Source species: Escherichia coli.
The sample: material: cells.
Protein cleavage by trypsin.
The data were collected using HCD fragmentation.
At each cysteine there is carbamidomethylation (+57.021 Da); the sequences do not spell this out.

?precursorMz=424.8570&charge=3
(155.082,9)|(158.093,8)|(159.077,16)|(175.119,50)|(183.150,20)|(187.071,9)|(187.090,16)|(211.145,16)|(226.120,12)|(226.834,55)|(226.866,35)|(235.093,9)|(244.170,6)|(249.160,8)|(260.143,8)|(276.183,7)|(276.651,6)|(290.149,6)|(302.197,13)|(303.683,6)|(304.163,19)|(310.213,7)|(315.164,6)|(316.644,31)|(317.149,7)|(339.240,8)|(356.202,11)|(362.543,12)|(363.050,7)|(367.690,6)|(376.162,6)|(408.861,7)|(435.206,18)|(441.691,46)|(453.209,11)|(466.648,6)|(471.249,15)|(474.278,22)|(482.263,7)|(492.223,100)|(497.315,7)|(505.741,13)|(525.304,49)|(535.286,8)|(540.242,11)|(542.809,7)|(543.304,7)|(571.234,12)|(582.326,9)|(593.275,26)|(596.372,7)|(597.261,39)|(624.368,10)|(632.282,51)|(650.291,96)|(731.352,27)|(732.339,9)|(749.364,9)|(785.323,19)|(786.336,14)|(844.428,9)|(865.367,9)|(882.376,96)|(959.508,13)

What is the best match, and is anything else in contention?
MMKPGMGSYDR
Match probability: 0.99

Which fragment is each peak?
158.093 [y1-17], 175.119 [y1], 187.090 [b3-18^2], 235.093 [a2], 290.149 [y2], 441.691 [y8^2], 453.209 [y3], 505.741 [y9^2], 540.242 [y4], 597.261 [y5], 785.323 [y7], 882.376 [y8]